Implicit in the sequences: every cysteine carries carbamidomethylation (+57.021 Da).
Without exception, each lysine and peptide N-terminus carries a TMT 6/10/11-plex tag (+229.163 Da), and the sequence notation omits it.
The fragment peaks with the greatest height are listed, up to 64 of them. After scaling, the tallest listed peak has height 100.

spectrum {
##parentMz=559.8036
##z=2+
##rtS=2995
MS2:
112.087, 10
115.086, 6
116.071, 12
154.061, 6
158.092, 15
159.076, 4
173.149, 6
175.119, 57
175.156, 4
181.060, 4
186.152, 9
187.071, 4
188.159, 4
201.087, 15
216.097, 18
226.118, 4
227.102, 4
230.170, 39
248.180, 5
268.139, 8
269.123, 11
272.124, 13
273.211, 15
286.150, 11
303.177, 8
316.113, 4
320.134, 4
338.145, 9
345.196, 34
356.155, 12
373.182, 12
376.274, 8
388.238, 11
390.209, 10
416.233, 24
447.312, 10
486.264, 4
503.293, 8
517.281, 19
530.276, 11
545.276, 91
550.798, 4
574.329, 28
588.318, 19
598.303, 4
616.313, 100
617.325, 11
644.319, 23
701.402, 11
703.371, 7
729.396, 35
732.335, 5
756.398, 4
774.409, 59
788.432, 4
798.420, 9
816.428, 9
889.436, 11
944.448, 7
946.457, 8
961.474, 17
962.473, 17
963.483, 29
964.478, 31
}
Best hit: DAEALSQR - near certain, 99%
Error: -0.4 ppm
Matched intensity: 68%
Bond coverage: 7 of 7
Protein match: Myosin-10 (MYH10, P35580)
Protein positions: 1400-1407
Fragment annotation:
112.09,imm R-NH3
158.09,y1-NH3
175.12,y1
201.09,AE internal
216.10,SQ internal
230.17,cleaved tag
272.12,AEA internal
286.15,y2-NH3
303.18,y2
345.20,b1
373.18,y3-NH3
388.24,a2
390.21,y3
416.23,b2
486.26,y4-NH3
503.29,y4
517.28,a3
545.28,b3
550.80,p-H2O 2+
574.33,y5
588.32,a4
598.30,b4-H2O
616.31,b4
701.40,a5
703.37,y6
729.40,b5
756.40,y7-H2O
774.41,y7
788.43,a6
798.42,b6-H2O
816.43,b6

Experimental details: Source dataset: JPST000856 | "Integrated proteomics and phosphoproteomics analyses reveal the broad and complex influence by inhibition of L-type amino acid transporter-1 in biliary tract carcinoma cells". The sample was sourced from Homo sapiens. Proteolytic enzyme: trypsin. Mass spectrometer used: Q Exactive.